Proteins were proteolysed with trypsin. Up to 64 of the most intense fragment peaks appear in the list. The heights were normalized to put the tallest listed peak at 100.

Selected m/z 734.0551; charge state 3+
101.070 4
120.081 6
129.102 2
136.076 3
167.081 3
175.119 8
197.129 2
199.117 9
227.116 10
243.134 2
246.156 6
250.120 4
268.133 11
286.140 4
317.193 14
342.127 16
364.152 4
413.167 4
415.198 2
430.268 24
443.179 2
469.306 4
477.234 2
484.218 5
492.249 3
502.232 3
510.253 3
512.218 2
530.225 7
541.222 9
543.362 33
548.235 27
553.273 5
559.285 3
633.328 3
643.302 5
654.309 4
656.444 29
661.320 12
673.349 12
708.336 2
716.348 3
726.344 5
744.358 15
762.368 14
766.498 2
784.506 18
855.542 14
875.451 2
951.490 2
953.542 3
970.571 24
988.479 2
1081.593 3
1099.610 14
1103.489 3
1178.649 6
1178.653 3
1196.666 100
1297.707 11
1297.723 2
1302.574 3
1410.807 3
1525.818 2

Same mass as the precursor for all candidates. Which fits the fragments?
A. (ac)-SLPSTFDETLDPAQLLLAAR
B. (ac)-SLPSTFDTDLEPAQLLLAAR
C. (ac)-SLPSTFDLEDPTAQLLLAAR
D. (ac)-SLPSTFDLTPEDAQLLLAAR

Candidate D, (ac)-SLPSTFDLTPEDAQLLLAAR.

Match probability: 99%
Peak assignments:
101.070,imm. Q
120.081,imm. F
175.119,y1
243.134,b2
246.156,y2
286.140,internal PST
317.193,y3
342.127,internal PED
364.152,internal TFD
413.167,internal PEDA
443.179,internal TPED
477.234,internal TFDL
510.253,b5-H2O
541.222,internal PEDAQ
543.362,y5
548.235,internal PSTFD
654.309,internal PEDAQL
656.444,y6
661.320,internal PSTFDL
784.506,y7
855.542,y8
953.542,y9-NH3
970.571,y9
1081.593,y10-H2O
1099.610,y10
1178.653,y11-H2O
1196.666,y11
1297.707,y12
1410.807,y13
1525.818,y14